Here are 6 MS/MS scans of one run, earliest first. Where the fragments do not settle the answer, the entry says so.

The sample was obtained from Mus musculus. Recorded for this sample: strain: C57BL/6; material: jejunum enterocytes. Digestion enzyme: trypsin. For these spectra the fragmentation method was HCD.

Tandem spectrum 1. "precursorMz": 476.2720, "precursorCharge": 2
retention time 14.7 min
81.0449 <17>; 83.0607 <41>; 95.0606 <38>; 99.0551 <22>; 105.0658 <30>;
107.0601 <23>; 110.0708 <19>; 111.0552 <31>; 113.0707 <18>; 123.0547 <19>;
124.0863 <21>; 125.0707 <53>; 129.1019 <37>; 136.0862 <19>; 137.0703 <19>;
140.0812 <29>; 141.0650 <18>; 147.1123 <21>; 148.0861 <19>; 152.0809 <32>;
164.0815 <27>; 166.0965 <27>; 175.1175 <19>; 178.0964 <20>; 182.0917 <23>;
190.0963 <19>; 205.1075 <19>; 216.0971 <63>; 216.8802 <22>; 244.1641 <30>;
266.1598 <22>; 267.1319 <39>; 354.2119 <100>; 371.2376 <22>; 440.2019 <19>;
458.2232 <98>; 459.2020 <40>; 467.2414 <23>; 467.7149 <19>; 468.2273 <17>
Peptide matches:
1) SQVQHKPK 0.90
Chemical formula: C41H70N14O12
Monoisotopic mass: 950.5298 Da
Bonds covered: 3 of 7
Protein match: 1-phosphatidylinositol 4,5-bisphosphate phosphodiesterase delta-1 (Plcd1, Q8R3B1)
What each peak is: immonium H at 110.0708 | y_1-H2O at 129.1019 | y_1 at 147.1123 | b_2 at 216.0971 | y_2 at 244.1641

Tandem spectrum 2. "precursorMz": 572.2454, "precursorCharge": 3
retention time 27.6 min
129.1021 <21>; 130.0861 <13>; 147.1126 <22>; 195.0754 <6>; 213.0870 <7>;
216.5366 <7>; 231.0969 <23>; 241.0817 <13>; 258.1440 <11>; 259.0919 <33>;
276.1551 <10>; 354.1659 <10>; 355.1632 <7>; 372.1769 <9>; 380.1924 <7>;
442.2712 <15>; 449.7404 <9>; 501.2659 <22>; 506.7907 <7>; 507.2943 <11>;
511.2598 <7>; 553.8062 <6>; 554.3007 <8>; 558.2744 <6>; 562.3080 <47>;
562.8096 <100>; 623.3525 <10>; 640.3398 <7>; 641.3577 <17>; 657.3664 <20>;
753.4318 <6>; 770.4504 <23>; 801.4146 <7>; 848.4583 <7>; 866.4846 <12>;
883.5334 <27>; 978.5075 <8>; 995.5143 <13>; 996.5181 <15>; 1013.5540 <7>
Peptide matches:
1) HELPTDDDSYEEHK 0.55
What each peak is: y_1-H2O at 129.1021 | y_1-NH3 at 130.0861 | y_1 at 147.1126 | b_3 at 380.1924
Likely interfering peptide: EELLRPQEK, 2+, precursor 571.31. Ions: b_2 at 259.0919 | y_2 at 276.1551 | b_3 at 372.1769 | y_4 at 501.2659 | b_5 at 641.3577 | y_5 at 657.3664 | y_6 at 770.4504 | y_7 at 883.5334 | b_8 at 995.5143

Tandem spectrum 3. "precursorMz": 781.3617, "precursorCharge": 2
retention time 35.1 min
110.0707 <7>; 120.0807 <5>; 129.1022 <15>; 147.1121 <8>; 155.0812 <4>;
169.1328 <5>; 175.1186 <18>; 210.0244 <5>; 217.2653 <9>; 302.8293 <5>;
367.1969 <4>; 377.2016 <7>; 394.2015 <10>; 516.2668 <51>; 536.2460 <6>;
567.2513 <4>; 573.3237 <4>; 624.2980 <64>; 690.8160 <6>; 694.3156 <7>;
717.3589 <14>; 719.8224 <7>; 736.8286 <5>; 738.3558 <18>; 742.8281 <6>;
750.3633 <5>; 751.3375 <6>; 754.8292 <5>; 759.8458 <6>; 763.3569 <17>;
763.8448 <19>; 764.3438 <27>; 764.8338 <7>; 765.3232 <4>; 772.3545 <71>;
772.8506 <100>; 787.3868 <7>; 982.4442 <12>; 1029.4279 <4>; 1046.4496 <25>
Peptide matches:
1) QADTFPDRDHFGR 0.90
Chemical formula: C67H96N22O22
Monoisotopic mass: 1560.7070 Da
Bonds covered: 4 of 12
Protein match: Methylcrotonoyl-CoA carboxylase beta chain, mitochondrial (Mccc2, Q3ULD5)
What each peak is: immonium H at 110.0707 | immonium F at 120.0807 | y_1 at 175.1186 | y_6^2 at 394.2015 | y_4 at 516.2668 | y_10^2 at 624.2980 | parent-H2O^2 at 772.3545 | parent-NH3^2 at 772.8506 | y_6 at 787.3868 | y_8-NH3 at 982.4442 | b_9-NH3 at 1029.4279 | b_9 at 1046.4496

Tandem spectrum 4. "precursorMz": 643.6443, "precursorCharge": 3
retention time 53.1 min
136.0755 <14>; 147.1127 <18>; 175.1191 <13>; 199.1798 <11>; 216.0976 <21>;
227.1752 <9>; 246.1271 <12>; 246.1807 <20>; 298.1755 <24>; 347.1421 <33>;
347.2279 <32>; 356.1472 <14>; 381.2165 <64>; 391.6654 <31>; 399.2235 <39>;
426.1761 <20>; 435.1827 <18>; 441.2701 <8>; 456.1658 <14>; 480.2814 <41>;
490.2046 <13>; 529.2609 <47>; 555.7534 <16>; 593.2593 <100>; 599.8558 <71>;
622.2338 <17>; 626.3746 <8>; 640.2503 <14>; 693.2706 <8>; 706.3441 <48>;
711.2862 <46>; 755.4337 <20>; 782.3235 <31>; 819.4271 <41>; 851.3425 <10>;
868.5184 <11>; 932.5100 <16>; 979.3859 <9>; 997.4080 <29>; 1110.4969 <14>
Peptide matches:
1) HC(+57.02)ASPSAASQLILPDSM(+15.99)K 0.99
Chemical formula: C80H133N23O28S2
Monoisotopic mass: 1927.9132 Da
Bonds covered: 10 of 17
Protein match: SEC24 homolog D, COPII coat complex component (Sec24d, Q6NXL1)
What each peak is: y_1 at 147.1127 | LI-CO internal at 199.1798 | SQ internal at 216.0976 | LI internal at 227.1752 | b_7-H2O^2 at 347.1421 | b_7^2 at 356.1472 | b_8^2 at 391.6654 | b_9-H2O^2 at 426.1761 | b_9^2 at 435.1827 | b_4 at 456.1658 | b_10-H2O^2 at 490.2046 | y_5-CH4SO at 529.2609 | b_11^2 at 555.7534 | y_5 at 593.2593 | b_6-H2O at 622.2338 | b_6 at 640.2503 | b_7-H2O at 693.2706 | y_6 at 706.3441 | b_7 at 711.2862 | y_7-CH4SO at 755.4337 | b_8 at 782.3235 | y_7 at 819.4271 | b_9-H2O at 851.3425 | y_8-CH4SO at 868.5184 | y_8 at 932.5100 | b_10 at 997.4080 | b_11 at 1110.4969

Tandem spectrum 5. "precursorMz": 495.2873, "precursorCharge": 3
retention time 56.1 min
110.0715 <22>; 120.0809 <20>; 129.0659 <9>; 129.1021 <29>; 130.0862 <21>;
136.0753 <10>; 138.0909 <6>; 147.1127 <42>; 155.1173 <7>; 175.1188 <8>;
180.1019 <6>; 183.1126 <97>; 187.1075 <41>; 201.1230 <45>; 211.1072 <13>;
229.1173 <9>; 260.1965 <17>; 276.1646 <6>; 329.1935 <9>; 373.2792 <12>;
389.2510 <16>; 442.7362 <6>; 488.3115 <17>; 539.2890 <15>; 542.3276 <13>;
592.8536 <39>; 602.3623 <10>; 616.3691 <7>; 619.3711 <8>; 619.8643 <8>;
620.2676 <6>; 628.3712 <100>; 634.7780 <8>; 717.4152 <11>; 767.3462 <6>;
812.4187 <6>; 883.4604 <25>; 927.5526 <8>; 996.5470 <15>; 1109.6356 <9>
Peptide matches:
1) EVATRPLTQDLLK 0.99
Chemical formula: C65H114N18O21
Monoisotopic mass: 1482.8406 Da
Bonds covered: 10 of 12
Protein match: Villin-1 (Vil1, Q62468)
What each peak is: y_1-H2O at 129.1021 | y_1-NH3 at 130.0862 | y_1 at 147.1127 | a_2 at 201.1230 | b_2-H2O at 211.1072 | b_2 at 229.1173 | y_2 at 260.1965 | ATR internal at 329.1935 | y_3 at 373.2792 | y_4 at 488.3115 | b_5-H2O at 539.2890 | y_9^2 at 542.3276 | y_10^2 at 592.8536 | y_5 at 616.3691 | y_11-H2O^2 at 619.3711 | y_11-NH3^2 at 619.8643 | y_11^2 at 628.3712 | y_6 at 717.4152 | y_8 at 927.5526 | b_9 at 996.5470

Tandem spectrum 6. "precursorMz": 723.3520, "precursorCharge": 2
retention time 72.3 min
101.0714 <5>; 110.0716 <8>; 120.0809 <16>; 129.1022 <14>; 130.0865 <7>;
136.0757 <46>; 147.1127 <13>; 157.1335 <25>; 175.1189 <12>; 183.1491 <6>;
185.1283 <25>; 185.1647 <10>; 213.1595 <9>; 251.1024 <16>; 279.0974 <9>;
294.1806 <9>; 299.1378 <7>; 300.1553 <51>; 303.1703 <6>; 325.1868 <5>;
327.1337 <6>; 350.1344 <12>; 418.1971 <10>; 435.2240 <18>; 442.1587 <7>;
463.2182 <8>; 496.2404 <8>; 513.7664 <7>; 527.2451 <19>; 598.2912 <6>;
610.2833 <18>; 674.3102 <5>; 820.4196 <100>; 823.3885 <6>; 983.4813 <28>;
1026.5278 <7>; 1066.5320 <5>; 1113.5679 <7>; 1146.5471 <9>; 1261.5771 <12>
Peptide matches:
1) LADYYPINSDFK 0.99
Chemical formula: C68H96N14O21
Monoisotopic mass: 1444.6874 Da
Bonds covered: 8 of 11
Protein match: Electrogenic sodium bicarbonate cotransporter 1 (Slc4a4, O88343)
What each peak is: immonium F at 120.0809 | y_1-H2O at 129.1022 | y_1-NH3 at 130.0865 | immonium Y at 136.0757 | y_1 at 147.1127 | a_2 at 157.1335 | b_2 at 185.1283 | DY-CO internal at 251.1024 | DY internal at 279.0974 | y_2 at 294.1806 | YY-CO internal at 299.1378 | b_3 at 300.1553 | PIN internal at 325.1868 | YY internal at 327.1337 | ADY internal at 350.1344 | a_4 at 435.2240 | DYY internal at 442.1587 | b_4 at 463.2182 | y_4 at 496.2404 | PINSD internal at 527.2451 | y_5 at 610.2833 | PINSDF internal at 674.3102 | y_7 at 820.4196 | y_8 at 983.4813 | y_9 at 1146.5471 | y_10 at 1261.5771